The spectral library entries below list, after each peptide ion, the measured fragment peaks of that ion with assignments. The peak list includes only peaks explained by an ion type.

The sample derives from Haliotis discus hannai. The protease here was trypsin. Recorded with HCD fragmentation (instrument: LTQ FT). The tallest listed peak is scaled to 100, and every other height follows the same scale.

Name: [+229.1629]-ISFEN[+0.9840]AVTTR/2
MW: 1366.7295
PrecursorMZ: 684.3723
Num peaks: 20
158.09 13 y1-NH3
175.12 39 y1
203.10 6 int(TT)
230.17 100 cleaved tag
259.14 11 y2-NH3
276.17 6 y2
315.26 24 a1
343.25 25 b1
360.19 12 y3-NH3
377.21 6 y3
430.29 15 b2
547.32 76 y5
577.35 9 b3
662.35 13 y6
706.40 11 b4
821.42 50 b5
892.46 32 b6
938.46 5 y8
991.53 12 b7
1025.49 26 y9
Confidence: 99%

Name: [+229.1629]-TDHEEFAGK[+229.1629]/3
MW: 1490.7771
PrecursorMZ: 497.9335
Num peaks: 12
120.08 21 imm F
230.17 100 cleaved tag
292.16 35 b3(2+)
356.68 42 b4(2+)
376.28 53 y1
421.20 26 b5(2+)
433.30 47 y2
446.24 72 b2
504.33 38 y3
555.31 7 a3
583.30 29 b3
651.40 20 y4
Confidence: 99%